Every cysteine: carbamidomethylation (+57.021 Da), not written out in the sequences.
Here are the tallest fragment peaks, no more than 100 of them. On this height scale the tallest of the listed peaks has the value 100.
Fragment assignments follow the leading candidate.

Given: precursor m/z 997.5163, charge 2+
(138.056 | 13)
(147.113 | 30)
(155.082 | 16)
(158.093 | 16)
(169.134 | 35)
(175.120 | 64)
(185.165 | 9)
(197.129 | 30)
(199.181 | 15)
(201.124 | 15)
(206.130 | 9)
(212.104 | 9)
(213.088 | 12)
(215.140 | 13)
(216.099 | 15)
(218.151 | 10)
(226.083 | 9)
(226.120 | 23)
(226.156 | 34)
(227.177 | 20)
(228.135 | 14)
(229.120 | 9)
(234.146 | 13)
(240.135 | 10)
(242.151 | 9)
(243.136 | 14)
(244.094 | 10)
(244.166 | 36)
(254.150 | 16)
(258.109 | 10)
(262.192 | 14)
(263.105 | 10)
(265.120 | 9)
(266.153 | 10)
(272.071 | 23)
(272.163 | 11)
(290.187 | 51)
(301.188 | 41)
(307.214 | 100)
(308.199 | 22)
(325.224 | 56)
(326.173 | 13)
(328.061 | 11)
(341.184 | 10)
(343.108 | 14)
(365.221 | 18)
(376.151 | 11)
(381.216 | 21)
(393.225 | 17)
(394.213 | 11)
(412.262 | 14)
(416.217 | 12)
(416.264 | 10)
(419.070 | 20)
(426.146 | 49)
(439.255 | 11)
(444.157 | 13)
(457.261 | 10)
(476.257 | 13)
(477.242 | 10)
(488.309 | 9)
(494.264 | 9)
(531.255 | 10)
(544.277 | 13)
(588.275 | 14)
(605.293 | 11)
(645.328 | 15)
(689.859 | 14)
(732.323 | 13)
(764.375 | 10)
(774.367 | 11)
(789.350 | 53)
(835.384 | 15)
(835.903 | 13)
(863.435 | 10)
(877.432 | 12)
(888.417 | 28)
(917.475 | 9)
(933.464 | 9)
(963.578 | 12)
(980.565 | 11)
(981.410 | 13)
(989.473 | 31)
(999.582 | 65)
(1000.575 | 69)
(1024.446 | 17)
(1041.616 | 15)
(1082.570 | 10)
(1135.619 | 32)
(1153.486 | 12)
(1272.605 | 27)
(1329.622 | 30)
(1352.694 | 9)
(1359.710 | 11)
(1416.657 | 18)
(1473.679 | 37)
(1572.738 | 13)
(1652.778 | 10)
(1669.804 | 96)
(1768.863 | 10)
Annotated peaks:
mz,ion
175.120,y1
531.255,y5
588.275,y6
732.323,y8
789.350,y9
888.417,y10
989.473,y11
1272.605,y13
1329.622,y14
1416.657,y15
1473.679,y16
1572.738,y17
1669.804,y18
1768.863,y19
933.464,y20^2
226.156,b2
325.224,b3
158.093,y1-NH3
1652.778,y18-NH3
307.214,b3-H2O
308.199,b3-NH3
212.104,internal GPG
254.150,internal PVG
341.184,internal PVGS
Sequence: KPVPVGSGPWTVGGSGPGSDR (very strong, 99%)
Modified residues: none
Elemental formula: C87H136N26O28
Precursor error: +8.2 ppm
Matched intensity: 36%
Backbone bonds with an ion: 15 of 20
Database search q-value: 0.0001

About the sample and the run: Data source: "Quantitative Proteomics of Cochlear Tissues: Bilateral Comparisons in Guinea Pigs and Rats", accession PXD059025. Species in the dataset: Rattus norvegicus and Cavia porcellus. Experimental condition: run type: fraction series; material: cochlea (whole tissue); health: healthy; extract: SDS-PAGE in-gel trypsin digest; fraction: gel slice 4. Proteolysis was carried out with trypsin. The measurements used Q Exactive as the mass spectrometer and HCD for fragmentation.